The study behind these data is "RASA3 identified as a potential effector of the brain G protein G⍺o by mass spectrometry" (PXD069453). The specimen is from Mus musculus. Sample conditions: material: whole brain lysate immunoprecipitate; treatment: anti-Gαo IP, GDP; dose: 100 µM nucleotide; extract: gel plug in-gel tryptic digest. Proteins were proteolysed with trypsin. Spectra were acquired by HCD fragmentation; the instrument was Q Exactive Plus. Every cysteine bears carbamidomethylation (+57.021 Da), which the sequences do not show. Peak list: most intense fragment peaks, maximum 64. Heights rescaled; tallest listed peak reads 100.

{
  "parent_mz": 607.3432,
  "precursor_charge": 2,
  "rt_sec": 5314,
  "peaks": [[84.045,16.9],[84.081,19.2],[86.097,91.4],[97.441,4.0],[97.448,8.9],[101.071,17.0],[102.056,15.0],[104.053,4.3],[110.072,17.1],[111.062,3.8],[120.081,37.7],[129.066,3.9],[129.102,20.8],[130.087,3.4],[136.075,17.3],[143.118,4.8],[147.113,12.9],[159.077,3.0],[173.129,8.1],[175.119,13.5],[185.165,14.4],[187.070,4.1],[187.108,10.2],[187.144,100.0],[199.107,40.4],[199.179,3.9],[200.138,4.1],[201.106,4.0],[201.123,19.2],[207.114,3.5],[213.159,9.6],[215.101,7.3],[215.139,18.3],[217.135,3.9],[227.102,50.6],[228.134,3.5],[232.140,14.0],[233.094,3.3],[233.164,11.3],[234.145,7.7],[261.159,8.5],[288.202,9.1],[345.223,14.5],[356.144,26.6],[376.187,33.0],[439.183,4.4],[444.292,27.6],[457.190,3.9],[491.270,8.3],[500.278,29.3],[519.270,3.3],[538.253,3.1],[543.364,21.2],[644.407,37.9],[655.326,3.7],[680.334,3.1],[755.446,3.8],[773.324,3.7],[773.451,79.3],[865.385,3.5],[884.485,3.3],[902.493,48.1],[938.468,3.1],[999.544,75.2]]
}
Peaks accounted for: a2 = 187.144, L/I immonium = 86.097, y7 = 773.451, y9 = 999.544, internal PE = 227.102, y8 = 902.493, internal PE-28 = 199.107, y6 = 644.407, y9(2+) = 500.278, y4 = 444.292, internal PEE = 356.144, y5 = 543.364, internal TV = 201.123, b2 = 215.139, E-18 immonium = 84.045, E immonium = 102.056, y3 = 345.223, internal VI-28 = 185.165, y2 = 232.140, y1 = 175.119, internal VI = 213.159, y9-18(2+) = 491.270, internal TV-28 = 173.129, internal PEET = 457.190, y7-18 = 755.446, internal PEETVV = 655.326, y8-18 = 884.485
Top candidate: TLPEETVVIGR
P(correct): 99%
Mods: none | Elemental formula: C53H92N14O18 | Calculated mass: 1212.6714 Da | Precursor error: +0.4 ppm | Source protein: F-box only protein 6 (Fbxo6, Q9QZN4) | Organism: Mus musculus | Observed mass: 1212.672 Da | Residues whose order the peaks leave open: T1-L2